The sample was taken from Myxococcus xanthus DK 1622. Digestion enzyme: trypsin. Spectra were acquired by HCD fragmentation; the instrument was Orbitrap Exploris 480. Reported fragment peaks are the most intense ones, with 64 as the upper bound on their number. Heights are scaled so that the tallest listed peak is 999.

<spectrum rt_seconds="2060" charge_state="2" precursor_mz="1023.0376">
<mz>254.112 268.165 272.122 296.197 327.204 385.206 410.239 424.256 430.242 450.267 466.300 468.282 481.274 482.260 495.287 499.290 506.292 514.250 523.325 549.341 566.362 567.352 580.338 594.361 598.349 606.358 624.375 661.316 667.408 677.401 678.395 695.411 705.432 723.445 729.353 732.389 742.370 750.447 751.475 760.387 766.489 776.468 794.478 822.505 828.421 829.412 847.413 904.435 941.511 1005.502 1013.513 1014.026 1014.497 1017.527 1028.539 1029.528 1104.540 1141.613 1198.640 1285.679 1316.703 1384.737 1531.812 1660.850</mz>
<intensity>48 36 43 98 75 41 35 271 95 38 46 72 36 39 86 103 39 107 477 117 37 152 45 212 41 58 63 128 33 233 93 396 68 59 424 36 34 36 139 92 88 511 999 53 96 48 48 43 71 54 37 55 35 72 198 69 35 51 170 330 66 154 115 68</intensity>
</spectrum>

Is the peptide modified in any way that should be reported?
None to report.

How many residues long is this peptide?
Residue count: 20.

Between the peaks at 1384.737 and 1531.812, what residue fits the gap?
For a gap of 147.075, the match is phenylalanine (F), with residue mass 147.068.

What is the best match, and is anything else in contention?
PSSLEFVSGISLVPSDSPAR
P(correct): 0.90

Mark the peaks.
430.242 y4; 729.353 y7; 828.421 y8; 941.511 y9; 1028.539 y10; 1141.613 y11; 1198.640 y12; 1285.679 y13; 1384.737 y14; 1531.812 y15; 1660.850 y16; 272.122 b3; 385.206 b4; 514.250 b5; 661.316 b6; 760.387 b7; 847.413 b8; 904.435 b9; 1017.527 b10; 1104.540 b11; 1316.703 b13; 254.112 b3-H2O; 742.370 b7-H2O; 829.412 b8-H2O; 732.389 a7; 1014.026 parent-H2O^2

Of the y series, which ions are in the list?
y4, y7, y8, y9, y10, y11, y12, y13, y14, y15 and y16.

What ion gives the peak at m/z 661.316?
Ion b6 is the peak at m/z 661.316: the first 6 residues (PSSLEF), charge 1+.

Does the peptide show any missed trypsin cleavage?
Zero missed sites.

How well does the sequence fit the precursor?
The expected m/z is 1023.0311, making the error +6.3 ppm.